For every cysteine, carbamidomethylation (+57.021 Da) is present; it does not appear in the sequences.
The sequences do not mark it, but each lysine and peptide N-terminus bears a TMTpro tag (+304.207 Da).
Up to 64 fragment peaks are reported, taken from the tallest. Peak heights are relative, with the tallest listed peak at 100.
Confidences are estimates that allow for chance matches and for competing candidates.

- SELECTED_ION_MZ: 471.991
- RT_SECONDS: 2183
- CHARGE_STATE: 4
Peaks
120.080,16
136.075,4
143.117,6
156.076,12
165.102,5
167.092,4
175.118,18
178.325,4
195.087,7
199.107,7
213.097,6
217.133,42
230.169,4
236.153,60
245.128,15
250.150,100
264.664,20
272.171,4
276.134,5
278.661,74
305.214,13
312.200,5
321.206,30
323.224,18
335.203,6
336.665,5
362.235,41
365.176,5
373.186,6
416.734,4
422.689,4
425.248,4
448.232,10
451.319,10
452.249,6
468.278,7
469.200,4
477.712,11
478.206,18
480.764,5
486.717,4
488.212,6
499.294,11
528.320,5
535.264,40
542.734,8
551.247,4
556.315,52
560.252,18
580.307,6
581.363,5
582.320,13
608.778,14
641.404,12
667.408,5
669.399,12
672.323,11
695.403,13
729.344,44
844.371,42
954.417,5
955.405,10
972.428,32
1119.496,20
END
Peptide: GHGIPFQDGHSCLR [99%]
PTMs: only the fixed ones | Monoisotopic mass: 1883.9385 Da | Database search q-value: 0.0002 | Protein's organism: Homo sapiens | Measured neutral mass: 1883.935 Da
Marked peaks: imm F (120.080), int(HG-CO) (167.092), y1 (175.118), int(HG) (195.087), int(PF-CO) (217.133), int(PF) (245.128), b2++ (250.150), int(FQ) (276.134), b3++ (278.661), tag ion (305.214), b4++ (335.203), y5++ (336.665), b1 (362.235), y6++ (365.176), int(PFQ) (373.186), y7++ (422.689), y3 (448.232), y8-H2O++ (477.712), y8-NH3++ (478.206), y8++ (486.717), int(PFQD) (488.212), b2 (499.294), a3 (528.320), y4 (535.264), y9-H2O++ (551.247), b3 (556.315), y9++ (560.252), y10++ (608.778), a4 (641.404), b4 (669.399), y5 (672.323), y6 (729.344), y7 (844.371), y8-H2O (954.417), y8-NH3 (955.405), y8 (972.428), y9 (1119.496)

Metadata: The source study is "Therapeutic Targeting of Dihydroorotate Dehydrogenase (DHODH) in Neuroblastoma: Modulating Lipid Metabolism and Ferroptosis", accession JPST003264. Species sampled: Homo sapiens. Sample conditions: strain: SK-N-BE(2)C; material: cells; medium: DMEM with 10% fetal bovine serum; mixed conditions: Regorafenib vs DMSO vehicle, DHODH shRNA knockdown vs LacZ control; fraction: fraction 7. Proteins were proteolysed with trypsin. Instrument used: Orbitrap Fusion Lumos. Fragmentation used: HCD.